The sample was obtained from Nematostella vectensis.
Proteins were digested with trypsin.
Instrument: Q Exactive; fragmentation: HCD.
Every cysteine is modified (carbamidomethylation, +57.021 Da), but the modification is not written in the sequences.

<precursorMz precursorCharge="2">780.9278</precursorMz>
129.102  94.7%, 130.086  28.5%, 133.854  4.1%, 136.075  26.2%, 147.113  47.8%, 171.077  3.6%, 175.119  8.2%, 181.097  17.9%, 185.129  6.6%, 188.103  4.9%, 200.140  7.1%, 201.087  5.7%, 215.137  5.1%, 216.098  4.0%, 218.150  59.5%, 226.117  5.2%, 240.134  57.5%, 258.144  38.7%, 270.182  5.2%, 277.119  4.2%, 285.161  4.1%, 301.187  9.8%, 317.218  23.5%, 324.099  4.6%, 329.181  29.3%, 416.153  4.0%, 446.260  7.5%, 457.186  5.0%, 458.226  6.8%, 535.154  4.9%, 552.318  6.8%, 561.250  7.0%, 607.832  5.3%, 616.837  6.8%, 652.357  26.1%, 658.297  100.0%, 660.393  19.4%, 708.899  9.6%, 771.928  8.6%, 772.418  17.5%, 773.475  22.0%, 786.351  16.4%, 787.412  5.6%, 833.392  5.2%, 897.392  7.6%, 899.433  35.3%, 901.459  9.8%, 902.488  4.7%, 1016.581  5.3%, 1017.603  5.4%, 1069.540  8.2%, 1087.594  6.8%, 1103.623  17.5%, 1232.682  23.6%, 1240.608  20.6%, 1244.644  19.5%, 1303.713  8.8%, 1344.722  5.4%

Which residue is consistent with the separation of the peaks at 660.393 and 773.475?
Peak-to-peak difference 113.082; matches leucine or isoleucine (L/I), residue mass 113.084.

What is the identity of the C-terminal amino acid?
Lysine, written K.

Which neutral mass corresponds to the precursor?
The expression (m/z − 1.00728) × 2 evaluates to 1559.841 Da.

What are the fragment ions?
147.113 [y1 +K], 218.150 [y2 +A], 317.218 [y3 +V], 446.260 [y4 +E], 660.393 [y6 +TL], 773.475 [y7 +I], 1103.623 [y10 +SDK], 552.318 [y10²⁺], 1232.682 [y11 +E], 616.837 [y11²⁺], 1303.713 [y12 +A], 652.357 [y12²⁺], 708.899 [y13²⁺ +L], 258.144 [b3 +GSL], 329.181 [b4 +A], 458.226 [b5 +E], 901.459 [b9], 1244.644 [b12 +TLE], 129.102 [y1-H2O], 130.086 [y1-NH3], 200.140 [y2-H2O], 607.832 [y11-H2O²⁺], 240.134 [b3-H2O], 301.187 [a4], 771.928 [precursor-H2O²⁺], 772.418 [precursor-NH3²⁺], 185.129 [internal LA], 201.087 [internal AE], 215.137 [internal IT]

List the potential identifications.
GSLAESDKITLEVAK - 99%

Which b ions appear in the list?
b3, b4, b5, b9 and b12.

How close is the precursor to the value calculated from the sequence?
The expected m/z is 780.9276, making the error +0.3 ppm.

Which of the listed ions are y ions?
y1, y2, y3, y4, y6, y7, y10, y11, y12 and y13.

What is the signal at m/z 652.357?
The identity of the m/z 652.357 peak is y12²⁺: the last 12 residues (AESDKITLEVAK), charge 2+.